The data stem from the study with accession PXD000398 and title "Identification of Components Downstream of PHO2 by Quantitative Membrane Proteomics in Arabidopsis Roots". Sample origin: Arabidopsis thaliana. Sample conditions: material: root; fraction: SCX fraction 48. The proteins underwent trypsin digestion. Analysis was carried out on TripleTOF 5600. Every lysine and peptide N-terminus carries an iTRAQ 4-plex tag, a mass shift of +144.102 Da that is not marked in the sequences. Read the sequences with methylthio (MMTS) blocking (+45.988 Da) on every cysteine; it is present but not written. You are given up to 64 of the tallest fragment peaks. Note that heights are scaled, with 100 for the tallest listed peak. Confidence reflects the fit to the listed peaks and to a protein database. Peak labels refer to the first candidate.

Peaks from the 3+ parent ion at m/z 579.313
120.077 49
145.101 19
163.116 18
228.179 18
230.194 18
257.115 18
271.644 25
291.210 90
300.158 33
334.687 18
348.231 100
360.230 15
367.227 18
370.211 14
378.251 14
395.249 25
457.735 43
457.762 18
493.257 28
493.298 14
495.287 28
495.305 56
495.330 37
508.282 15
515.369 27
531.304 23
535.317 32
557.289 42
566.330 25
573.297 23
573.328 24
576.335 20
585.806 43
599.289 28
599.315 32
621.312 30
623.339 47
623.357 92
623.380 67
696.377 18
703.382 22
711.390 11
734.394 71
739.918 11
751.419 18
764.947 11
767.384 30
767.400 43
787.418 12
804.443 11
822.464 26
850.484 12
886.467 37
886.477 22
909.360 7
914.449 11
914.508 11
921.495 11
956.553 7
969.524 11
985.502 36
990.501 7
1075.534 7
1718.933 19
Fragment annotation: 230.194 a1, 271.644 b3^2, 291.210 y1, 300.158 b4^2, 348.231 y2, 395.249 b2, 457.735 b7^2, 493.257 b8^2, 495.305 y3, 557.289 b9^2, 573.297 parent-18^3, 585.806 b10^2, 599.315 b4, 621.312 b11^2, 623.357 y5, 734.394 y6-17, 751.419 y6, 767.400 b6, 822.464 y7, 969.524 y8, 985.502 b8
Suggested sequence: LHM(+15.99)GPAFAQGAFGK - 99%
Calculated monoisotopic mass: 1734.9119 Da
Share of listed intensity explained: 50%
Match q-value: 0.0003
Precursor neutral mass: 1734.917 Da